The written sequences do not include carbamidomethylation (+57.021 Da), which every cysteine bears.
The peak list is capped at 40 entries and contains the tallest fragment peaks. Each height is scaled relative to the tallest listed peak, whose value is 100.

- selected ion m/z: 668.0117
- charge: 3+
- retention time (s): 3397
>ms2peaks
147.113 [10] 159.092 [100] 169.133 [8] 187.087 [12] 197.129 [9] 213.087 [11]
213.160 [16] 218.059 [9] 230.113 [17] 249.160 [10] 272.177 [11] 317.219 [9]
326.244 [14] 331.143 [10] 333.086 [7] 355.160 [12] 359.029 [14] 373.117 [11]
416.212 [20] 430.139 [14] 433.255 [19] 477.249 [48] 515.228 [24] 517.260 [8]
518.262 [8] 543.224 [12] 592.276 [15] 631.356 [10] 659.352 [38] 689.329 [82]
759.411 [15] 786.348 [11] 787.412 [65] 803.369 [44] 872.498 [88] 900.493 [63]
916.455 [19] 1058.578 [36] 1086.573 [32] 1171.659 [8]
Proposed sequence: YLRPEQLWINPDCGLK 0.99
Mods: only the fixed ones | Molecular formula: C91H140N24O25S | Explained intensity: 83% | Bond coverage: 11 of 15 | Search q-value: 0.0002 | Protein match: 5-methyltetrahydropteroyltriglutamate--homocysteine S-methyltransferase (MMYC01_210175, A0A175VRB1) | Location: 725-740 | Organism: Madurella mycetomatis | Observed mass: 2001.013 Da | Peptide ends: one end was not made by the enzyme
Annotation: y1 (147.113) | imm. W (159.092) | PD internal (213.087) | CG internal (218.059) | a2 (249.160) | y3 (317.219) | CGL internal (331.143) | DCG internal (333.086) | PEQ internal (355.160) | PDC internal (373.117) | PDCG internal (430.139) | b3 (433.255) | y4 (477.249) | PDCGL internal (543.224) | y5 (592.276) | a5 (631.356) | b5 (659.352) | y6 (689.329) | a6 (759.411) | y7-NH3 (786.348) | b6 (787.412) | y7 (803.369) | a7 (872.498) | b7 (900.493) | y8 (916.455) | a8 (1058.578) | b8 (1086.573)

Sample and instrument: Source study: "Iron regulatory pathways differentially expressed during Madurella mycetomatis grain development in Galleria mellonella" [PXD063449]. Sample species: Madurella mycetomatis. The sample: strain: MM55; material: mycelia; treatment: iron limitation; time: 7 days; medium: iron-deplete yeast nitrogen base with glucose and glutamine, pH 6.5; extract: SDS lysate, FASP tryptic digest. Enzymatic digestion was performed using trypsin. Spectra were acquired by HCD fragmentation; the instrument was Q Exactive.